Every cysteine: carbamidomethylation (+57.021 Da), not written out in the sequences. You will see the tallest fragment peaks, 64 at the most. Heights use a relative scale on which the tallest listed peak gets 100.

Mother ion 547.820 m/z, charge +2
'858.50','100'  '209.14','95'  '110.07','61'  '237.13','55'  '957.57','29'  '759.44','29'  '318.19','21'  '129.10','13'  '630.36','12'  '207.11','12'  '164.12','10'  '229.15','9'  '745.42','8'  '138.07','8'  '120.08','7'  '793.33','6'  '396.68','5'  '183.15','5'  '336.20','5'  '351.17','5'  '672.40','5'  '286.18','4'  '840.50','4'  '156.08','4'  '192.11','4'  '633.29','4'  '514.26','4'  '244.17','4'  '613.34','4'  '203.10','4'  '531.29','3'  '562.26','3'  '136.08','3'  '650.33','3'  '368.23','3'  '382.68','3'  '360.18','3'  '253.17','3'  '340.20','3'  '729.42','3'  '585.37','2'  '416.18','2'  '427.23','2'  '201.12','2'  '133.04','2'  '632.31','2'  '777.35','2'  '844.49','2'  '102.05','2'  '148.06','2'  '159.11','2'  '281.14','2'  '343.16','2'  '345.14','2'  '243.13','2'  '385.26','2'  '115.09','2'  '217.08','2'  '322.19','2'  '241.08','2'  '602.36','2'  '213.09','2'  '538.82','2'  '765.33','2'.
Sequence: HVVSSSLRPL
Assignment confidence: 99%
Elemental formula: C48H83N15O14
Theoretical neutral mass: 1093.6244 Da
Cleavages seen: 7 of 9
Precursor neutral mass: 1093.625 Da
Peak assignments: {"110.07": "imm(H)", "201.12": "int. SL", "209.14": "a2", "229.15": "y2", "237.13": "b2", "286.18": "int. VVS", "318.19": "b3-H2O", "336.20": "b3", "368.23": "y3-NH3", "385.26": "y3", "538.82": "parent-H2O^2", "585.37": "y5", "672.40": "y6", "759.44": "y7", "840.50": "y8-H2O", "858.50": "y8", "957.57": "y9"}

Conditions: Conditions of this sample: run type: standard. The technique used to fragment the peptides was HCD. No biological sample was used; the peptides were synthesised.